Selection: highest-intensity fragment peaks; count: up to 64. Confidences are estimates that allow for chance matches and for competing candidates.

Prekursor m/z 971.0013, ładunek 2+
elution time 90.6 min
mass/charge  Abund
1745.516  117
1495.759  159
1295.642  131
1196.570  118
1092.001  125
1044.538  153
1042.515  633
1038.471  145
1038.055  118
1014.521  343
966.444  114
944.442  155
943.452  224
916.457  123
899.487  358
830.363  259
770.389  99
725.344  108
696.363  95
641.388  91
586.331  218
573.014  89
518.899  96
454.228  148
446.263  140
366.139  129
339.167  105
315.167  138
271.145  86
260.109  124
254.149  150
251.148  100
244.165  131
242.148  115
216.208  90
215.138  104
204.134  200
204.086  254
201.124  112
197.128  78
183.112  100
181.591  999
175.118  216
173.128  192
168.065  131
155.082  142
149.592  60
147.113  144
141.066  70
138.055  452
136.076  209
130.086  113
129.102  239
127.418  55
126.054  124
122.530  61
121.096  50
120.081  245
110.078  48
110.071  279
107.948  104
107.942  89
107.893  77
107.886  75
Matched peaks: y1 147.11; y2 204.13; y4 446.26; y9 899.49; b8 830.36; b9 943.45; b10 1042.52; b12 1196.57; b13 1295.64; b15 1495.76; y1-18 129.10; y1-17 130.09; y3-18 315.17; a10 1014.52; internal-VPG 254.15; internal-PGVAE 454.23
Peptide matches:
  GRDTEAAELVPGVAELEGK: 90%
Modifications: none
Matched intensity: 33%
Bond coverage: 8 of 18
Taxon: Homo sapiens
Precursor neutral mass: 1939.988 Da

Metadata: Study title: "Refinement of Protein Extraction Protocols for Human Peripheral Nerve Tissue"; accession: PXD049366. This one is from Homo sapiens. The sample: material: sural nerve tissue, fresh frozen; extract: RIPA buffer then 8 M urea, Bullet Blender; dose: 10000 µg tissue. Proteolytic enzyme: trypsin. Acquired on Orbitrap Eclipse with HCD.